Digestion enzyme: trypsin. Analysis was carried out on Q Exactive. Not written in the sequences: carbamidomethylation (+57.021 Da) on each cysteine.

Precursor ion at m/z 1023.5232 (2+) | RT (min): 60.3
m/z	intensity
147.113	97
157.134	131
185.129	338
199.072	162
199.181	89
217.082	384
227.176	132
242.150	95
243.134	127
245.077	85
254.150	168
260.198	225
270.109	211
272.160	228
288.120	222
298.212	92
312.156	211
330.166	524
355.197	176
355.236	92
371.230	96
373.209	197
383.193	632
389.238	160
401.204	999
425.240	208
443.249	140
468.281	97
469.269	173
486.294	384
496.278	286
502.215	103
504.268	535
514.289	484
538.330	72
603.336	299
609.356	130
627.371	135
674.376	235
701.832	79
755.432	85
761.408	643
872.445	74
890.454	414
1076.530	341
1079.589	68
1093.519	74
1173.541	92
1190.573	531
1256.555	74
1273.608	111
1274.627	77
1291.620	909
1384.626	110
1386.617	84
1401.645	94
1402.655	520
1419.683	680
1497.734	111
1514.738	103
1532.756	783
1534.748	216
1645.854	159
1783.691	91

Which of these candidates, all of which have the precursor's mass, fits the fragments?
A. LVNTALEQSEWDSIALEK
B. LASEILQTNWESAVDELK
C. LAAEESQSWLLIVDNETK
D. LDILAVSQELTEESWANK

B fits best. Count of matched b and y ions: 2 for A, 20 for B, 2 for C and 1 for D.

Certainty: 99%
Peaks accounted for: y1 at 147.113, a2 at 157.134, b2 at 185.129, int(SE-H2O) at 199.072, int(IL-CO) at 199.181, int(SE) at 217.082, int(IL) at 227.176, int(LQ) at 242.150, int(EI) at 243.134, int(DE) at 245.077, b3-H2O at 254.150, y2 at 260.198, int(ASE-H2O) at 270.109, b3 at 272.160, int(ASE) at 288.120, int(SEI-H2O) at 312.156, int(SEI) at 330.166, int(ILQ) at 355.236, y3-H2O at 371.230, a4 at 373.209, b4-H2O at 383.193, y3 at 389.238, b4 at 401.204, int(SEIL) at 443.249, a5 at 486.294, b5-H2O at 496.278, y4 at 504.268, b5 at 514.289, y5 at 603.336, b6-H2O at 609.356, b6 at 627.371, y6 at 674.376, y12-NH3++ at 701.832, b7 at 755.432, y7 at 761.408, y8-H2O at 872.445, y8 at 890.454, y9 at 1076.530, y10-NH3 at 1173.541, y10 at 1190.573, y11-H2O at 1273.608, y11 at 1291.620, y12-NH3 at 1402.655, y12 at 1419.683, y13-H2O at 1514.738, y13 at 1532.756, y14 at 1645.854